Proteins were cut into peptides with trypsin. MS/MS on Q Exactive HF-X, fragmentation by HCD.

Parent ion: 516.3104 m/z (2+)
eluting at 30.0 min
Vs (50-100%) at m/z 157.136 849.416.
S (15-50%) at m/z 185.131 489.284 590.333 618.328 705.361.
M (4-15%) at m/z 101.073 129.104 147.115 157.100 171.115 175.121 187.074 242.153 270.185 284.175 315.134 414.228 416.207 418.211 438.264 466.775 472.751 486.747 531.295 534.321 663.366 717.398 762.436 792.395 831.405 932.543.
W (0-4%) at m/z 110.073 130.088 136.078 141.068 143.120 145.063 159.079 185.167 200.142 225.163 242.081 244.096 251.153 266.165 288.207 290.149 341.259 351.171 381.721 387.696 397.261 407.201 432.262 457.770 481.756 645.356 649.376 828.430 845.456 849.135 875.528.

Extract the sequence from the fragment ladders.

The neutral mass is 1030.606 Da for the 2+ precursor at m/z 516.3104.

y series (read from the C-terminus; start 19.018, water plus a proton):
y1 147.115: +128.097 = K
y2 284.175: +137.060 = H
y3 397.261: +113.086 = L/I
y4 534.321: +137.060 = H
y5 663.366: +129.045 = E
y6 762.436: +99.070 = V
y7 875.528: +113.092 = L/I
y8 932.543: +57.015 = G
Beyond the last y ion, up to the whole peptide (MH+): 99.07 = V

With a proton (1.007) as the starting point, the b ladder from the N-terminus reads:
b ion 157.100: +156.093 = a gap, perhaps R, or G + V
b ion 270.185: +113.085 = L/I

Sequence matched: VGLVEHLHK (theoretical mass 1030.592 Da). Note that the steps do not separate L from I.

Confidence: 99%
Matched peaks: imm H = 110.073; a2 = 129.104; y1-NH3 = 130.088; y1 = 147.115; b2 = 157.100; y2-H2O = 266.165; b3 = 270.185; y2 = 284.175; y6++ = 381.721; y3 = 397.261; y7++ = 438.264; y8-H2O++ = 457.770; y8++ = 466.775; y4 = 534.321; y5-H2O = 645.356; y5 = 663.366; y6 = 762.436; y7 = 875.528; y8 = 932.543